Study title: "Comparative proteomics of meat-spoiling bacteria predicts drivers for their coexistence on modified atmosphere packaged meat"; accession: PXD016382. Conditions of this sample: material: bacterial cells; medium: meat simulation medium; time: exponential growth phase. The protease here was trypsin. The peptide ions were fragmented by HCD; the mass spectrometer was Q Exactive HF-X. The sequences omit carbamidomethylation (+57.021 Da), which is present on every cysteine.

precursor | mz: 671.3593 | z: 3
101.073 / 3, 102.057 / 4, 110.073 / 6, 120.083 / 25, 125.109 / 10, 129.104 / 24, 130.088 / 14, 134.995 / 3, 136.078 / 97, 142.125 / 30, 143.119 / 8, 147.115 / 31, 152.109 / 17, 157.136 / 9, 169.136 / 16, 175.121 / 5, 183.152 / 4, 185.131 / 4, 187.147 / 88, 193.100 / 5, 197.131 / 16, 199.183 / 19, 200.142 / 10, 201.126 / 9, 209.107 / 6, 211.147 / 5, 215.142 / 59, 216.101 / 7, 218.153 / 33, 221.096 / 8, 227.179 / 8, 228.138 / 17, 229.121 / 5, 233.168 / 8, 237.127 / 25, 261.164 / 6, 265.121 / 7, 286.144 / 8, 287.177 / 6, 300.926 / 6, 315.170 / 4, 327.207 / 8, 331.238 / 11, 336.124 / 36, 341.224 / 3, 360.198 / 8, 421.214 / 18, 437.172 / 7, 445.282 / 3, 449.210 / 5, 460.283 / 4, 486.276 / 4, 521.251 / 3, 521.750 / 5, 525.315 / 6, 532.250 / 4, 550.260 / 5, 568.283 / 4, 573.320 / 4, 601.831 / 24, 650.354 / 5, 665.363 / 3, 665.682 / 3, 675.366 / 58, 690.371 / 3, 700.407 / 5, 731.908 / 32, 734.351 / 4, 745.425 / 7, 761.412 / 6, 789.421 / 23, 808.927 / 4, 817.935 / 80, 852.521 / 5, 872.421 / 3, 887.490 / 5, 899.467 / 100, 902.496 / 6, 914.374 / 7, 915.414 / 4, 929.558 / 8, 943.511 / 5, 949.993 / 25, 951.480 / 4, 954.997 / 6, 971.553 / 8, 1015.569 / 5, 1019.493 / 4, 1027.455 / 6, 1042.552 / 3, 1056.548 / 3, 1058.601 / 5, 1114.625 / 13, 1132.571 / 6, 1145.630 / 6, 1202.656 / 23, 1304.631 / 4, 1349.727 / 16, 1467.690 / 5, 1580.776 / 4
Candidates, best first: {"LTYGDIFGSEALREEIAK": "confident, 99%"}
Modified residues: none
Monoisotopic mass: 2011.0262 Da
Explained intensity: 73%
Bonds covered: 15 of 17
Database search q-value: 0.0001
Residues whose order the peaks leave open: A11-L12, R13-E14
Assigned peaks: 102.057 imm E, 120.083 imm F, 129.104 y1-H2O, 130.088 y1-NH3, 136.078 imm Y, 147.115 y1, 157.136 int AL-CO, 185.131 int AL, 187.147 a2, 193.100 int YG-CO, 197.131 b2-H2O, 200.142 y2-H2O, 201.126 y2-NH3, 215.142 b2, 218.153 y2, 221.096 int YG, 229.121 int DI, 233.168 int IF-CO, 237.127 int TY-CO, 261.164 int IF, 265.121 int TY, 286.144 int GDI, 331.238 y3, 336.124 int YGD, 360.198 b3-H2O, 437.172 int TYGD, 449.210 int YGDI, 460.283 y4, 532.250 b5-H2O, 550.260 b5, 573.320 y10 2+, 601.831 y11 2+, 665.682 precursor-NH3 3+, 675.366 y12 2+, 731.908 y13 2+, 745.425 y6, 789.421 y14 2+, 808.927 y15-H2O 2+, 817.935 y15 2+, 899.467 y16 2+, 929.558 y8, 949.993 y17 2+, 1058.601 y9, 1145.630 y10, 1202.656 y11, 1349.727 y12